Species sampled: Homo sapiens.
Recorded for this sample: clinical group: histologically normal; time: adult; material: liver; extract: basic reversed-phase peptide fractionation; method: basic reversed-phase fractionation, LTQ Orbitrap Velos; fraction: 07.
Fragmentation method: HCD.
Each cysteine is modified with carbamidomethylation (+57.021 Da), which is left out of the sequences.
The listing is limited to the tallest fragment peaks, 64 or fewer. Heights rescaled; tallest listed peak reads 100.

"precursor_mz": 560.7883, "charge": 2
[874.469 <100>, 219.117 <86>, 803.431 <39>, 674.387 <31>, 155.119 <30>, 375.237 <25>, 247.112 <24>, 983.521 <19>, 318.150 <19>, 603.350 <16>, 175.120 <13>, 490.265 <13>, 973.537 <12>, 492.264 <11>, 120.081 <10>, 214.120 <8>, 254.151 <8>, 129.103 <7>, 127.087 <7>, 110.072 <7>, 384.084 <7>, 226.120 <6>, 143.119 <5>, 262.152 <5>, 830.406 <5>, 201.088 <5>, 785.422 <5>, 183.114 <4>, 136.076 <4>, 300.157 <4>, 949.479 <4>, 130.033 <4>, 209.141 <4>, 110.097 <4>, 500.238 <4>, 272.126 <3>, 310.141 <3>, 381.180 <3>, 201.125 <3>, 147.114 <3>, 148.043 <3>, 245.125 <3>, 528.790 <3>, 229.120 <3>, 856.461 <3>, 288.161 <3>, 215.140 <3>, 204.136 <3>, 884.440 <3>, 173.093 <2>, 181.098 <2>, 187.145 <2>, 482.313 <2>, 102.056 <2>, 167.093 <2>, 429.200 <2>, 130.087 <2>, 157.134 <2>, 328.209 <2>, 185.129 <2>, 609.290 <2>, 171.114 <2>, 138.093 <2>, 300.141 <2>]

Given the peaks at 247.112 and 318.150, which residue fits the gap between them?
The residue mass of alanine (A) is 71.037, which matches the gap of 71.038.

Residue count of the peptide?
Residues: 10.

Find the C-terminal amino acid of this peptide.
Arginine (R)

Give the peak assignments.
175.120 y1 +R, 262.152 y2 +S, 375.237 y3 +I, 490.265 y4 +D, 603.350 y5 +L, 674.387 y6 +A, 803.431 y7 +E, 874.469 y8 +A, 973.537 y9 +V, 247.112 b2 +M[Oxidation]V, 318.150 b3 +A, 245.125 y2-NH3, 785.422 y7-H2O, 856.461 y8-H2O, 183.114 b2-CH4SO, 254.151 b3-CH4SO, 300.141 b3-H2O, 219.117 a2, 528.790 precursor-CH4SO^2+, 143.119 int VA-CO, 157.134 int AL-CO, 171.114 int VA, 173.093 int AE-CO, 185.129 int AL, 201.088 int AE, 201.125 int IS, 229.120 int LD, 272.126 int AEA, 300.157 int VAE, 429.200 int EALD, 102.056 immonium E

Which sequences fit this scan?
M[Oxidation]VAEALDISR - very high

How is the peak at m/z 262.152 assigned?
m/z 262.152 corresponds to y2, i.e. the last 2 residues (SR), charge 1+.

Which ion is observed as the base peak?
Ion y8 is the peak at m/z 874.469: the last 8 residues (AEALDISR), charge 1+.

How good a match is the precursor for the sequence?
The theoretical value, m/z 560.7870, yields a relative error of +2.4 ppm.